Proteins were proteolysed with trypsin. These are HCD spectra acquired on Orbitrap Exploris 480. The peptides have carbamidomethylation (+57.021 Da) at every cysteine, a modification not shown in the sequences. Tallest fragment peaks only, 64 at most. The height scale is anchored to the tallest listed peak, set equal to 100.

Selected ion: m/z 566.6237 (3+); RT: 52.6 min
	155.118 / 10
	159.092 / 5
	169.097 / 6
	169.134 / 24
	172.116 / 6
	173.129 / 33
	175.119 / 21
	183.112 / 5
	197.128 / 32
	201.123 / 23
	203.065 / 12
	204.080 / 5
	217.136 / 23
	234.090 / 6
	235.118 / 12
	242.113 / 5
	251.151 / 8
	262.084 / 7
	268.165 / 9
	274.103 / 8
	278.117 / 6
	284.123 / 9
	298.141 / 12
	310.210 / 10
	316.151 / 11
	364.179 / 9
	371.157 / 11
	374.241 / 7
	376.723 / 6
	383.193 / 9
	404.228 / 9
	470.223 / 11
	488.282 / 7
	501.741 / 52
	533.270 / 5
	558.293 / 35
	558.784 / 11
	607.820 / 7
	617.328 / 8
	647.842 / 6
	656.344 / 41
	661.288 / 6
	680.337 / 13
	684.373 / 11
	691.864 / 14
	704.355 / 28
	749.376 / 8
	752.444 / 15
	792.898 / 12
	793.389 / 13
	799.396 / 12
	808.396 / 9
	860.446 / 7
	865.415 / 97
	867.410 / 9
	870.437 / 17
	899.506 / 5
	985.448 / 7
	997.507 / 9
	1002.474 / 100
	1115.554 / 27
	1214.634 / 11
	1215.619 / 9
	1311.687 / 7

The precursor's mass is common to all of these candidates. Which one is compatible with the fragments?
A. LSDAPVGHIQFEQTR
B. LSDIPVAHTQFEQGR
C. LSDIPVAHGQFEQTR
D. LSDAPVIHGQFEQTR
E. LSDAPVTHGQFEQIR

Answer: D (LSDAPVIHGQFEQTR).

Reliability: 99%
Fragment ions: internal AP at 169.097, internal PV-CO at 169.134, a2 at 173.129, y1 at 175.119, b2-H2O at 183.112, internal PV at 197.128, b2 at 201.123, internal SD at 203.065, internal IH at 251.151, internal APV at 268.165, internal SDA at 274.103, internal DAP at 284.123, b3-H2O at 298.141, b3 at 316.151, internal SDAP at 371.157, internal DAPV at 383.193, y3 at 404.228, y8 2+ at 501.741, y4 at 533.270, y9 2+ at 558.293, y10 2+ at 607.820, y11-NH3 2+ at 647.842, y11 2+ at 656.344, y5 at 680.337, y12 2+ at 691.864, y13 2+ at 749.376, y14 2+ at 792.898, y6 at 808.396, y7 at 865.415, y8-NH3 at 985.448, y8 at 1002.474, y9 at 1115.554, y10 at 1214.634, y11 at 1311.687
Probable second peptide in the scan: TCADFYNIK [z=2] - b2 at 262.084, y3 at 374.241, y5 at 684.373, y6 at 799.396, y7 at 870.437